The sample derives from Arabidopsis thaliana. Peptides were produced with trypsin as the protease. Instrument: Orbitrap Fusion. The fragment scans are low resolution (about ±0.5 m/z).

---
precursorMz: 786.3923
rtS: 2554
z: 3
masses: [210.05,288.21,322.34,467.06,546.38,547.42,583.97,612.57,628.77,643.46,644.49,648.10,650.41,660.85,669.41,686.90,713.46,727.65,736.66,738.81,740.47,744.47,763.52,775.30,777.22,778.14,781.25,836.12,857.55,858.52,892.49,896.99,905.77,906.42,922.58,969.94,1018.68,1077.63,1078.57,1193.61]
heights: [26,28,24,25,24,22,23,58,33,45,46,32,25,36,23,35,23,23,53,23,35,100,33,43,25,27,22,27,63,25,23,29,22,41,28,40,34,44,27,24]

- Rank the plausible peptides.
  AAFEKFDLDKDGYITPEELR (near certain)

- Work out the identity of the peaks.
  - 288.21: y2
- 546.38: y4
- 643.46: y5
- 322.34: y5²⁺
- 744.47: y6
- 857.55: y7
- 1077.63: y9
- 660.85: y11²⁺
- 775.30: y13²⁺
- 969.94: y16²⁺
- 922.58: b8
- 669.41: b12²⁺
- 648.10: b17³⁺
- 896.99: y15-H2O²⁺
- 906.42: b16²⁺ or y15²⁺
- 858.52: y7 13C
- 1078.57: y9 13C

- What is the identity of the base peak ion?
  The peak at m/z 744.47 belongs to y6, i.e. the last 6 residues (TPEELR), charge 1+.

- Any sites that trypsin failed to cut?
  Cleavage did not occur after K5 and K10; the total is 2.

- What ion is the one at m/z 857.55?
  m/z 857.55: y7, the last 7 residues (ITPEELR), charge 1+.

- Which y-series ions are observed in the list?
  y2, y4, y5, y6, y7, y9, y11, y13 and y16.